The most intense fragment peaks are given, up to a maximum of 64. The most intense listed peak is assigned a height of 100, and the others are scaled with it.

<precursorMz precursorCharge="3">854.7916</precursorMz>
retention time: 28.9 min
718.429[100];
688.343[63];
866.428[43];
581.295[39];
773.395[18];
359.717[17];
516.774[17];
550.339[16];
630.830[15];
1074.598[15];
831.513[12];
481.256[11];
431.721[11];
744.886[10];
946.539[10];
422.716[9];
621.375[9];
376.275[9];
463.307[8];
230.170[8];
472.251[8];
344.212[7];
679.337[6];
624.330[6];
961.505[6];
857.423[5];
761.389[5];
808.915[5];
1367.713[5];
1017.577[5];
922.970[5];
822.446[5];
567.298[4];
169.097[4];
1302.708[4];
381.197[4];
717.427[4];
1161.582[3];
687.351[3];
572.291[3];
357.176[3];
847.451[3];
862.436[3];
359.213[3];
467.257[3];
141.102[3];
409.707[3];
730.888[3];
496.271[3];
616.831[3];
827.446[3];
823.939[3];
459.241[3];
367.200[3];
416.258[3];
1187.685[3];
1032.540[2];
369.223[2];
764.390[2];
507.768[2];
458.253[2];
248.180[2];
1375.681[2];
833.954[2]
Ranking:
  (tmt)-EHQHTVAEVDLGADLPASSK(tmt): 0.99
Modifications: a TMT 6/10/11-plex tag on the N-terminus and a TMT 6/10/11-plex tag on K20
Precursor error: +1.5 ppm
Bond coverage: 19 of 19
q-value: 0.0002
Protein match: GTP cyclohydrolase FolE2 (folE2, A0A6P1ZII9)
Residues: 35-54
Organism: Oceanidesulfovibrio marinus
Precursor neutral mass: 2561.353 Da
Peak annotations: 718.429 (y5+); 688.343 (b10++); 866.428 (b14++); 581.295 (b8++); 773.395 (b12++); 359.717 (y5++); 516.774 (b7++); 550.339 (y3+); 630.830 (b9++); 1074.598 (y9+); 831.513 (y6+); 481.256 (b6++); 431.721 (b5++); 744.886 (b11++); 946.539 (y7+); 422.716 (b5-H2O++); 621.375 (y4+); 376.275 (y1+); 463.307 (y2+); 230.170 (whole tag); 472.251 (b6-H2O++); 679.337 (b10-H2O++); 624.330 (b3+); 961.505 (b6+); 857.423 (b14-H2O++); 761.389 (b4+); 808.915 (b13++); 1017.577 (y8+); 922.970 (b15++); 169.097 (internal PA); 1302.708 (y11+); 381.197 (b4++); 1161.582 (b8+); 572.291 (b8-H2O++); 357.176 (internal DLGA); 862.436 (b5+); 359.213 (b1+); 141.102 (internal PA-CO); 496.271 (b2+); 416.258 (y6++); 1187.685 (y10+); 1032.540 (b7+); 764.390 (b12-H2O++); 507.768 (b7-H2O++); 1375.681 (b10+)

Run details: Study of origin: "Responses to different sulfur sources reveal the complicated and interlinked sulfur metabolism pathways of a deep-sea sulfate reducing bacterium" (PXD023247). Sample source (organism): Oceanidesulfovibrio marinus. Recorded for this sample: run type: fraction series; strain: CS1; material: cells. For digestion, trypsin was used. Instrument = Q Exactive Plus; fragmentation = HCD.